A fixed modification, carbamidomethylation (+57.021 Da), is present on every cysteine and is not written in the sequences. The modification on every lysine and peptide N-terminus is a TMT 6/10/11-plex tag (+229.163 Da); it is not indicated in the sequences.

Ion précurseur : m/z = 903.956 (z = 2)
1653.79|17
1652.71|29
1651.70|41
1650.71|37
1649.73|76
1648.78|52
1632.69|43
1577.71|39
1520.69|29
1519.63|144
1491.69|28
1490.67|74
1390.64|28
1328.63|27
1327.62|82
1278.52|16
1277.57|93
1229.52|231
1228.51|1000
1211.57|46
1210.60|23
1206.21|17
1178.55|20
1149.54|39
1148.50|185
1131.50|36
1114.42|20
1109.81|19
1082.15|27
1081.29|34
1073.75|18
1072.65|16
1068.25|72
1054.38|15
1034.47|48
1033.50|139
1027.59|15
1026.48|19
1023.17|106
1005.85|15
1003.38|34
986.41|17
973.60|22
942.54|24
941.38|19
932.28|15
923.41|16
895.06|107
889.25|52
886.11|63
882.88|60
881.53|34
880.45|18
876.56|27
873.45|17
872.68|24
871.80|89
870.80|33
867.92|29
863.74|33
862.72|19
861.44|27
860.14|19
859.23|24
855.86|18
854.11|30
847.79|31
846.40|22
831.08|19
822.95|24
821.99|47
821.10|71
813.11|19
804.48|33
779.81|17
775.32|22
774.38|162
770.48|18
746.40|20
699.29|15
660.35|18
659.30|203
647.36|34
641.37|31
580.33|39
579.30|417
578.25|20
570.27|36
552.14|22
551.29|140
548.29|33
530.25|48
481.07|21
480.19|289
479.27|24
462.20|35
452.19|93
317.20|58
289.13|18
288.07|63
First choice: SYVPQNDDELELR (confident, 99%)
Modified residues: only the fixed ones; Bond coverage: 10 of 12; Precursor neutral mass: 1805.897 Da; Order taken from the database: P4-Q5, N6-D7
Assigned peaks:
1228.51  y10
579.30  b3
480.19  b2
1229.52  y10 M+1
659.30  y5
1148.50  b8
774.38  y6
1519.63  b11
551.29  a3
1033.50  b7
895.06  precursor-H2O 2+
1277.57  b9
452.19  a2
1327.62  y11
1490.67  y12
288.07  y2
317.20  b1
530.25  y4
1034.47  b7 M+1
1211.57  y10-NH3
1632.69  b12
1149.54  b8 M+1
580.33  b3 M+1
462.20  b2-H2O
1003.38  y8
804.48  b5
641.37  y5-H2O
1520.69  b11 M+1
1390.64  b10
1328.63  y11 M+1
1210.60  y10-H2O
775.32  y6 M+1
481.07  b2 M+1
1114.42  y9-NH3
660.35  y5 M+1
1278.52  b9 M+1

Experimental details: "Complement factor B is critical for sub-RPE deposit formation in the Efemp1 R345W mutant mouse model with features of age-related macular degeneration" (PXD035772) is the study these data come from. Organism of origin: Mus musculus. The sample was digested using trypsin. Instrument: Orbitrap Fusion Lumos (fragmentation by CID). The fragment scans are low resolution (about ±0.5 m/z).